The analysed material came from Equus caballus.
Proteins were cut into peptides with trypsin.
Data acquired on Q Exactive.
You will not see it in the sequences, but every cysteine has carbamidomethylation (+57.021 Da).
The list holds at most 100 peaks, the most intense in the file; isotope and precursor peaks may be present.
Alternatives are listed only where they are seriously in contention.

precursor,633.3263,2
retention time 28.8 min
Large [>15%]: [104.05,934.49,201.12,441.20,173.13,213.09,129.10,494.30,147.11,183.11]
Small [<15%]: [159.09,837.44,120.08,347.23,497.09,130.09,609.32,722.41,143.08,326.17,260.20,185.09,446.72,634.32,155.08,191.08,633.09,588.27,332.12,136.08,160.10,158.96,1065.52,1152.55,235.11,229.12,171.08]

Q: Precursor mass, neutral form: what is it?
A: With 1.00728 as the proton mass, (m/z − 1.00728) × 2 = 1264.638 Da.

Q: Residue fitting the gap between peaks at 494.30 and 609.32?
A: Spacing 115.02 -> aspartate (D), residue mass 115.03.

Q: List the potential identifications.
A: ISMPDLDFSLK (prob. 99%)

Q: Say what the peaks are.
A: 104.05 (Imm-M) | 120.08 (Imm-F) | 129.10 (y1-H2O) | 130.09 (y1-NH3) | 147.11 (y1) | 173.13 (a2) | 183.11 (b2-H2O) | 185.09 (int(PD-CO)) | 201.12 (b2) | 213.09 (int(PD)) | 229.12 (int(DL)) | 235.11 (int(FS)) | 260.20 (y2) | 326.17 (int(PDL)) | 347.23 (y3) | 441.20 (int(PDLD)) | 494.30 (y4) | 588.27 (int(PDLDF)) | 609.32 (y5) | 722.41 (y6) | 837.44 (y7) | 934.49 (y8) | 1065.52 (y9) | 1152.55 (y10)

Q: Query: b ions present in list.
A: b2.

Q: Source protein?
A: AHNAK nucleoprotein (AHNAK, A0A3Q2HJF2), residues 4374 to 4384.